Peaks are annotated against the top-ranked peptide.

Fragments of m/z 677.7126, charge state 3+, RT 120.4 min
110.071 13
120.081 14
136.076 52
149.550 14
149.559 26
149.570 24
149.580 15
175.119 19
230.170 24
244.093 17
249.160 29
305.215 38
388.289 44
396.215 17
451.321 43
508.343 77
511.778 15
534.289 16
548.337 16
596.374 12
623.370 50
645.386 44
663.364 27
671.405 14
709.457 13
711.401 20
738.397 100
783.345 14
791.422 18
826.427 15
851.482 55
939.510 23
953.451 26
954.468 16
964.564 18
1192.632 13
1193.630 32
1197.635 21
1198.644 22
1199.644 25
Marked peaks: [(451.321, "y1 +K[TMTpro]"), (508.343, "y2 +G"), (623.370, "y3 +D"), (738.397, "y4 +D"), (851.482, "y5 +L"), (964.564, "y6 +L"), (709.457, "b3 +LYK[TMTpro]"), (939.510, "b5 +DD"), (534.289, "b6++ +Q"), (249.160, "a2"), (244.093, "internal-DQ"), (548.337, "internal-K[TMTpro]D"), (596.374, "internal-YK[TMTpro]"), (663.364, "internal-K[TMTpro]DD"), (711.401, "internal-YK[TMTpro]D"), (791.422, "internal-K[TMTpro]DDQ"), (826.427, "internal-YK[TMTpro]DD"), (136.076, "immonium Y"), (305.215, "intact tag")]
Proposed peptides:
1) LYK[TMTpro]DDQLLDDGK[TMTpro] [secure, 99%]
Modified residues: a TMTpro tag on K3 and a TMTpro tag on K12
Elemental formula: C78[13C]14H149N17[15N]4O29
Calculated mass: 2030.1181 Da
Intensity explained: 59%
Cleavages seen: 8 of 11
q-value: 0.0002
Protein match: Elongin-B (Elob, P62869)

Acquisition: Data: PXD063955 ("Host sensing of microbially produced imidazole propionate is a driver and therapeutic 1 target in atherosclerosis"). In terms of species, the sample is from Mus musculus. Digest: trypsin. Instrument and fragmentation method: Orbitrap Fusion, HCD.